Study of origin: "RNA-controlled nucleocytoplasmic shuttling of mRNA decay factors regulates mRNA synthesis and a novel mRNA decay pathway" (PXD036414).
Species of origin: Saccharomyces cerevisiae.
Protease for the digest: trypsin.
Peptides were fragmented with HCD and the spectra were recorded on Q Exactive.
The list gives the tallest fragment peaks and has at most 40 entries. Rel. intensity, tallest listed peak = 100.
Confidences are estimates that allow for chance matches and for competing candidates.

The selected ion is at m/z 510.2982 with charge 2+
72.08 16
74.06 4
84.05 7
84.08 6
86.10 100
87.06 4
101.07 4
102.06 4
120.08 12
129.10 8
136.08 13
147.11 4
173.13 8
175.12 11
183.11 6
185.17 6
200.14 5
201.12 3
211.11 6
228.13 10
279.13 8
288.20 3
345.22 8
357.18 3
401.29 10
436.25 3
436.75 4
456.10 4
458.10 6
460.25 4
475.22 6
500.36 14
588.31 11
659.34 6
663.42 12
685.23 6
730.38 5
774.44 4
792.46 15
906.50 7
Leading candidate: LNEYVLLR 99%
Share of listed intensity explained: 64%
Backbone bonds with an ion: 7 of 7
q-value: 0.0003
From protein: U1 small nuclear ribonucleoprotein component PRP42 (PRP42, Q03776)
Protein positions: 358-365
Observed mass: 1018.582 Da
Labelled peaks:
ion	m/z
immonium V	72.08
immonium E-H2O	84.05
immonium L/I	86.10
immonium N	87.06
immonium E	102.06
immonium Y	136.08
y1	175.12
a2	200.14
b2-NH3	211.11
b2	228.13
y2	288.20
b3	357.18
y3	401.29
y4	500.36
y5	663.42
y6	792.46
y7	906.50